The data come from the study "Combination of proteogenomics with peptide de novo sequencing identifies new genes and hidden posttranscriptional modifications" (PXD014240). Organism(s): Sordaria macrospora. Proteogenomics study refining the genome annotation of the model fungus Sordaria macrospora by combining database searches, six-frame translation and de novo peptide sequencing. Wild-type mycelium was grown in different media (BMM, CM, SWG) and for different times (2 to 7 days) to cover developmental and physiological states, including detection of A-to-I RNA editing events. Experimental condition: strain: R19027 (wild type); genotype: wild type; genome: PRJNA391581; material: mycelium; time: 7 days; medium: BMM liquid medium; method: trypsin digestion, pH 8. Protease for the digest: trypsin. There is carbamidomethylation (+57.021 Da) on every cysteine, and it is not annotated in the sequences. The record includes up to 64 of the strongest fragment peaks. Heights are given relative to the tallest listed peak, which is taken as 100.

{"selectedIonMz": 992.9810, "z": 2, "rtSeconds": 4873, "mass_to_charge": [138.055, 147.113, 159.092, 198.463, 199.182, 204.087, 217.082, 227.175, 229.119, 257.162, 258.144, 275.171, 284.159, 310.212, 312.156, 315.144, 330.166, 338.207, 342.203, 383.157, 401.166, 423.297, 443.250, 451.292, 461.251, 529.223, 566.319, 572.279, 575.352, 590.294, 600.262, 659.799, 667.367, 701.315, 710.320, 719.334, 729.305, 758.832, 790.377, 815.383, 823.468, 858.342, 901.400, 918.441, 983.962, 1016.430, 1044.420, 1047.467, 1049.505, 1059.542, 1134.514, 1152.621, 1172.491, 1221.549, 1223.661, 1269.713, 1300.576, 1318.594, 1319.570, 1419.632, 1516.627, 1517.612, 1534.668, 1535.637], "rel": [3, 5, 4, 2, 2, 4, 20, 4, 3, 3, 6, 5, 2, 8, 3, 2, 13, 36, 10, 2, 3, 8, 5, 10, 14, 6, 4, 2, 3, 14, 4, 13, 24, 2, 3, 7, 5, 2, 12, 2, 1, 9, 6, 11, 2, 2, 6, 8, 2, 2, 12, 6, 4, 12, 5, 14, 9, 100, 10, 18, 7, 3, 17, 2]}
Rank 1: (-17.03)-QLLLDTPSSEQAEEWQK (confidence 0.99)
PTMs: cyclisation to pyroglutamate on the N-terminus; Error: +2.5 ppm; Bond coverage: 14 of 16; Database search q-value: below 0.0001
Assigned peaks:
1318.594,y11
338.207,b3
667.367,b6
217.082,int(DT)
1419.632,y12
1534.668,y13
590.294,y4
461.251,y3
659.799,y11++
330.166,int(LDT)
790.377,y6
1134.514,y9
1221.549,y10
918.441,y7
342.203,int(LLD)
451.292,b4
1300.576,y11-H2O
423.297,a4
1047.467,y8
310.212,a3
719.334,y5
258.144,y2-NH3
529.223,int(PSSEQ)
901.400,y7-NH3
147.113,y1
275.171,y2
443.250,int(LLDT)
566.319,b5
227.175,int(LL)
600.262,int(PSSEQA)
159.092,imm(W)
401.166,int(DTPS)
229.119,int(LD)
312.156,int(LDT-H2O)
257.162,y2-H2O
710.320,y12++
315.144,int(WQ)
758.832,y13-H2O++
572.279,y4-H2O
199.182,int(LL-CO)